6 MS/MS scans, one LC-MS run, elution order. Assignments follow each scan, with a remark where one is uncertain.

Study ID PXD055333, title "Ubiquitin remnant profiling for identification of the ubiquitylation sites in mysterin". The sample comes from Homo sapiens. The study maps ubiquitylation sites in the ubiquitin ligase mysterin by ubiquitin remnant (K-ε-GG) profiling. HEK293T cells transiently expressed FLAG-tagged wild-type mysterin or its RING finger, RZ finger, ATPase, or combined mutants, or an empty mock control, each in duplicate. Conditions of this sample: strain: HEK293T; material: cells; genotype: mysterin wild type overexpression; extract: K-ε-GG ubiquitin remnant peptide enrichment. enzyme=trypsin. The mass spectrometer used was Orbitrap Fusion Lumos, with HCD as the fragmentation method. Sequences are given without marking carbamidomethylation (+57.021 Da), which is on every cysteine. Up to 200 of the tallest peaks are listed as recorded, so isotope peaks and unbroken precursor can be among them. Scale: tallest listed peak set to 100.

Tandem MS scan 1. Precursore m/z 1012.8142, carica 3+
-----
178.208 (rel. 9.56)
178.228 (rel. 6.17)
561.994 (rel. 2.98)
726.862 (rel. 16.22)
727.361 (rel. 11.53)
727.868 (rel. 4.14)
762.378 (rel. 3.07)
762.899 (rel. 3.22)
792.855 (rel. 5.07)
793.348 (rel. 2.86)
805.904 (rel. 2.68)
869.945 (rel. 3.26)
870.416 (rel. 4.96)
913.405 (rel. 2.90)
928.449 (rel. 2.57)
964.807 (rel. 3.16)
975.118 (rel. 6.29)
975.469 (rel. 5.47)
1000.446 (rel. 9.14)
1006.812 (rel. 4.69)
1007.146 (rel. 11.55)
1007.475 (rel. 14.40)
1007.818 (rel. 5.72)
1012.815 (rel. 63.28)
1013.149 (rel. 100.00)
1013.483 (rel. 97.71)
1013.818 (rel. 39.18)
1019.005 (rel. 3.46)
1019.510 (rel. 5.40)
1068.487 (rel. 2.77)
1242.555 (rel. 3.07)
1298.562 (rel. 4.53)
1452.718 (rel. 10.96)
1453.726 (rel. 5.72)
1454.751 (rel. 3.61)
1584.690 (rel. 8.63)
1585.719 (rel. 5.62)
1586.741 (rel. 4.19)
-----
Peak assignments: 726.862: y12++ | 727.361: y12++ M+1 | 727.868: y12++ M+2 | 762.378: y13++ | 792.855: b15++ | 805.904: y14++ | 913.405: y8 | 1000.446: y9 | 1006.812: precursor-H2O+++ | 1007.146: precursor-NH3+++ | 1007.475: precursor-NH3+++ M+1 | 1007.818: precursor-NH3+++ M+2 | 1012.815: precursor+++ | 1013.149: precursor+++ M+1 | 1013.483: precursor+++ M+2 | 1013.818: precursor+++ M+3 | 1019.005: b18++ | 1019.510: b18++ M+1 | 1242.555: y10 | 1298.562: b11 | 1452.718: y12 | 1453.726: y12 M+1 | 1584.690: b15
Candidate sequences: {"RKPEDVLDDDDAGSAPLK[GG]SSGQHQNDK": "tentative"}

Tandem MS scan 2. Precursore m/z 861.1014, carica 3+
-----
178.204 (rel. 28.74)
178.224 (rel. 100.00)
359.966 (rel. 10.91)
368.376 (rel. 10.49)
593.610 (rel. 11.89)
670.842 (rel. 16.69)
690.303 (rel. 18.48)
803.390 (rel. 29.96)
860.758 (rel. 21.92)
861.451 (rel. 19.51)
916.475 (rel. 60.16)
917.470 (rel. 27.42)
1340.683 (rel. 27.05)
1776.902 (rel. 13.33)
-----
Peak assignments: 670.842: y11++ | 690.303: y5 | 803.390: y6 | 916.475: y7 | 917.470: y7 M+1 | 1340.683: y11
Candidate sequences: {"VVNQGTGK[GG]DLDPNNVIIEQEER": "tentative"}

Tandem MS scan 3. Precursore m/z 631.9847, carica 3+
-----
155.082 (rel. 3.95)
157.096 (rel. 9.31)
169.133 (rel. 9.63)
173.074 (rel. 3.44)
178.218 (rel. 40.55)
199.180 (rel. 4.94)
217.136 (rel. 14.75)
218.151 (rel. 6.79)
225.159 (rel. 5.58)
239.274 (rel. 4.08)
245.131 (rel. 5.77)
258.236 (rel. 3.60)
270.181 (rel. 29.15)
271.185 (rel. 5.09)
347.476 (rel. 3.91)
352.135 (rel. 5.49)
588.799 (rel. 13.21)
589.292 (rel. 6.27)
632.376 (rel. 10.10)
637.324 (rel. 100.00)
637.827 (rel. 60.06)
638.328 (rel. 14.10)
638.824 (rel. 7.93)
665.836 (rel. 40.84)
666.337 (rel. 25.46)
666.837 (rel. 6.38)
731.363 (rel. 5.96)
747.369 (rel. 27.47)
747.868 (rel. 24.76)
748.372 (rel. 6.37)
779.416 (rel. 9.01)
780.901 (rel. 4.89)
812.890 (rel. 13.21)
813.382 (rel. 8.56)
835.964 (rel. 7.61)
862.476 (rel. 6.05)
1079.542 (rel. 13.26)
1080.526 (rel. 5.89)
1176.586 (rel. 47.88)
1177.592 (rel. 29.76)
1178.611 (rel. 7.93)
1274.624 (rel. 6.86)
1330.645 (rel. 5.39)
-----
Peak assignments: 155.082: internal GP | 157.096: b2 | 217.136: internal LM-CO | 218.151: y2 | 245.131: internal LM | 270.181: b3 | 271.185: b3 M+1 | 352.135: internal MYG | 588.799: y10++ | 637.324: y11++ | 637.827: y11++ M+1 | 638.328: y11++ M+2 | 638.824: y11++ M+3 | 665.836: y12++ | 666.337: y12++ M+1 | 666.837: y12++ M+2 | 747.369: y13++ | 747.868: y13++ M+1 | 748.372: y13++ M+2 | 812.890: y14++ | 862.476: y7 | 1079.542: y9 | 1176.586: y10 | 1177.592: y10 M+1 | 1330.645: y12
Candidate sequences: {"GVLMYGPPGCGK[GG]TMLAK": "fair", "GVLMYGPPGCGKTMLAK[GG]": "speculative"}
The site of the modification is ambiguous.

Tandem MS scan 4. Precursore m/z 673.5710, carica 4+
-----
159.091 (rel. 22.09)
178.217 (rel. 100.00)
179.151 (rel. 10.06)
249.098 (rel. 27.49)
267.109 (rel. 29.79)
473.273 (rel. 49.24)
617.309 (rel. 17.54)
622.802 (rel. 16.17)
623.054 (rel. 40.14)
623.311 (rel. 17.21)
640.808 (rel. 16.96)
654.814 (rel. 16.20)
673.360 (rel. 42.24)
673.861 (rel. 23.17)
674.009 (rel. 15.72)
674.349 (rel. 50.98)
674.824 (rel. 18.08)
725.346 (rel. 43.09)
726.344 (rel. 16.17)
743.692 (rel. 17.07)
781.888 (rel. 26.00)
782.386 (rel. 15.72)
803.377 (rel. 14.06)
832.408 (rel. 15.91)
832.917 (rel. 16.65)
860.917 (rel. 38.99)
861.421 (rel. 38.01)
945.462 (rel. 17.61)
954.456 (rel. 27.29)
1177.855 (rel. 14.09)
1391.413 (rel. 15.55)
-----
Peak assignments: 159.091: imm. W | 249.098: b2-H2O | 267.109: b2 | 473.273: y4 | 617.309: y10++ | 725.346: y12++ | 781.888: y13++ | 782.386: y13++ M+1 | 832.408: y14++ | 832.917: y14++ M+1 | 860.917: y15++ | 861.421: y15++ M+1
Candidate sequences: {"EHFEK[GG]WGTLTDCVVMRDPQTK": "good"}

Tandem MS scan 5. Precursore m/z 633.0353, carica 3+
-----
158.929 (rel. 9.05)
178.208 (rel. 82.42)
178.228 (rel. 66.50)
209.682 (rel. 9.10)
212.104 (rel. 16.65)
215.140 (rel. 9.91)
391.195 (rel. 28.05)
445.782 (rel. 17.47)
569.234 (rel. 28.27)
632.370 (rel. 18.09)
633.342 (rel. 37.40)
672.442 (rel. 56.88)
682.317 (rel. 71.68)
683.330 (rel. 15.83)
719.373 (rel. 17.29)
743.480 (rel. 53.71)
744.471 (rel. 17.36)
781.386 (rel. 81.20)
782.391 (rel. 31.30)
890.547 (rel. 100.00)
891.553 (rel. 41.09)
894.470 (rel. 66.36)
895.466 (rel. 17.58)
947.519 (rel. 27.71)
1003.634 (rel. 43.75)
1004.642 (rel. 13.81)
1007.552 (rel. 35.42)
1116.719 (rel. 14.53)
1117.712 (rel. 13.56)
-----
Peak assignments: 391.195: b7++ | 445.782: y7++ | 569.234: b5 | 672.442: y5 | 682.317: b6 | 743.480: y6 | 781.386: b7 | 782.391: b7 M+1 | 890.547: y7 | 891.553: y7 M+1 | 894.470: b8 | 895.466: b8 M+1 | 1003.634: y8 | 1004.642: y8 M+1 | 1007.552: b9 | 1116.719: y9
Candidate sequences: {"SHTDQLVLIFAGK[GG]ILK": "good"}

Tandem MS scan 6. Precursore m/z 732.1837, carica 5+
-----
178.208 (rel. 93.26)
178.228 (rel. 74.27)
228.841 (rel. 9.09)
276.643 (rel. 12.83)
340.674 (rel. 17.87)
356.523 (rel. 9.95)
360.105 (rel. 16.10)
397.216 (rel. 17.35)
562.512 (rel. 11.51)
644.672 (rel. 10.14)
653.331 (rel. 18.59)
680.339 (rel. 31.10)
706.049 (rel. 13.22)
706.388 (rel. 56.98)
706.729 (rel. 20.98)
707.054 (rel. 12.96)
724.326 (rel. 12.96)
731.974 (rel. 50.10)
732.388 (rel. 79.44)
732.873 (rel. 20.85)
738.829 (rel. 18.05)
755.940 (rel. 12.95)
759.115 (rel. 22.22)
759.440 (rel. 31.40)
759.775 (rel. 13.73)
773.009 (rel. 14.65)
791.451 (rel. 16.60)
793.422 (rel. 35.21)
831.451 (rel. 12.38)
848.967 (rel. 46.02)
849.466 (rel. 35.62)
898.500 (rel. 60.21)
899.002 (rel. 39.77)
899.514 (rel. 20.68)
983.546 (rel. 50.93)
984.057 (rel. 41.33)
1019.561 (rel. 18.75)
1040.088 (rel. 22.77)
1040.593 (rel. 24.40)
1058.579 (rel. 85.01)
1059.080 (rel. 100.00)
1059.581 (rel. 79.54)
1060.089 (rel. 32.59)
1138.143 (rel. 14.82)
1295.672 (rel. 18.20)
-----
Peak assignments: 276.643: b5++ | 340.674: b6++ | 360.105: internal DDE | 397.216: b7++ | 680.339: b6 | 706.049: y17+++ | 793.422: b7 | 1019.561: y8 | 1058.579: y17++ | 1059.080: y17++ M+1 | 1059.581: y17++ M+2 | 1060.089: y17++ M+3
Candidate sequences: {"DKPNPQLIYDDEIPSLK[GG]IEDTVFHVFDKVK": "tentative", "DKPNPQLIYDDEIPSLKIEDTVFHVFDK[GG]VK": "speculative"}
The site of the modification is ambiguous.